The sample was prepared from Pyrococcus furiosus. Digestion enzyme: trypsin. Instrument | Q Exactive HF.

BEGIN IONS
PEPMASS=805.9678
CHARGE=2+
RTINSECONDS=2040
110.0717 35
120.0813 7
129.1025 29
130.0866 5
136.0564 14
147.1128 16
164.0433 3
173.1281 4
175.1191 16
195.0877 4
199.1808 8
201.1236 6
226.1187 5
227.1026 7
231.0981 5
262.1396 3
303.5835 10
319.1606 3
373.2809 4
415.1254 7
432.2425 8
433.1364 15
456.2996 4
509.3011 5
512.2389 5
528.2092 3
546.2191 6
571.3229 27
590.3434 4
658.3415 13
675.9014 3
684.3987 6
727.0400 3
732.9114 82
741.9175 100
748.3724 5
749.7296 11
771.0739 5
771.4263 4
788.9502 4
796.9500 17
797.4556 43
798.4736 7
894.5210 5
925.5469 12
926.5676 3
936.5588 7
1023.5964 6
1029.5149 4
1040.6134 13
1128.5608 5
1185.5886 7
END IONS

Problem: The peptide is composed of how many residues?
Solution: The peptide has 14 residues.

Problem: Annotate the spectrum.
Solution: y1 (147.1128) | y2 (262.1396) | y3 (319.1606) | y4 (432.2425) | y6 (658.3415) | y7 (771.4263) | y9 (1040.6134) | b2 (201.1236) | b4 (456.2996) | b5 (571.3229) | b6 (684.3987) | b10++ (590.3434) | b13++ (732.9114) | y1-H2O (129.1025) | y1-NH3 (130.0866) | y9-NH3 (1023.5964) | b8-NH3 (936.5588) | a2 (173.1281) | parent-H2O++ (796.9500) | parent-NH3++ (797.4556) | internal PE (227.1026) | internal PELGD (512.2389)

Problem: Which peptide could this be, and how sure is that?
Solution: VTVRDLRIPELGDK [99%]

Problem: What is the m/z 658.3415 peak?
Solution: Ion y6 is the peak at m/z 658.3415: the last 6 residues (PELGDK), charge 1+.

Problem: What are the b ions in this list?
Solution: b2, b4, b5, b6, b10 and b13.

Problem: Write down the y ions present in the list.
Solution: y1, y2, y3, y4, y6, y7 and y9.